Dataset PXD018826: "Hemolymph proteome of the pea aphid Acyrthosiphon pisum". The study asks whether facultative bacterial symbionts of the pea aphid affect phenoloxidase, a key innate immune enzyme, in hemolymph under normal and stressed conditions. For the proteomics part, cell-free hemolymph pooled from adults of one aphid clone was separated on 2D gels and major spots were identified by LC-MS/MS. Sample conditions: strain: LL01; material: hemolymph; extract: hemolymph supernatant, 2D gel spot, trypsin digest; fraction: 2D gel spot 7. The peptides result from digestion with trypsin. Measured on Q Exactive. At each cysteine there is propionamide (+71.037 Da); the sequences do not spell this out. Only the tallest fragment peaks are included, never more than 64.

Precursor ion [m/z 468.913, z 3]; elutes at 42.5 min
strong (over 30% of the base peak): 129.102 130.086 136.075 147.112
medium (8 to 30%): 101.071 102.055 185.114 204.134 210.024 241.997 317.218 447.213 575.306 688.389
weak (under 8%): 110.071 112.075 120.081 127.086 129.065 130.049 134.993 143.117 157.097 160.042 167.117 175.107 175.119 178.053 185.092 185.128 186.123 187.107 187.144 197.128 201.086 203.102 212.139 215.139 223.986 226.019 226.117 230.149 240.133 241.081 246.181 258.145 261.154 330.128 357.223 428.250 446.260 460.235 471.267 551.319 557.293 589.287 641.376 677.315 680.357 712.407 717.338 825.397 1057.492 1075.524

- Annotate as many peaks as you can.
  {"y1 +K": 147.112, "y2 +V": 246.181, "y3 +A": 317.218, "y4 +E": 446.260, "y5 +E": 575.306, "y6 +L": 688.389, "b2 +TT": 203.102, "b4 +KE": 460.235, "b5 +E": 589.287, "b6 +Q": 717.338, "y1-H2O": 129.102, "y1-NH3": 130.086, "y4-H2O": 428.250, "y5-H2O": 557.293, "y9-NH3": 1057.492, "b2-H2O": 185.092, "b3-H2O^2+": 157.097, "a2": 175.107, "int EEA": 330.128, "immonium Q": 101.071, "immonium E": 102.055}

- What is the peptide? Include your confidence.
  TTKEEQLEEAVK
Match confidence: confident, 99%
Next best: none close

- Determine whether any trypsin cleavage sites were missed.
  The enzyme failed to cut after K3, giving a count of 1.

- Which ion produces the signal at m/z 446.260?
  m/z 446.260 represents y4, namely the last 4 residues (EAVK), charge 1+.

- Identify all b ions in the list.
  b2, b4, b5 and b6.

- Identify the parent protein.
  Fatty acid synthase (A0A8R2A2R4), residues 2287 to 2298 (not unique: other genes encoding it, 2).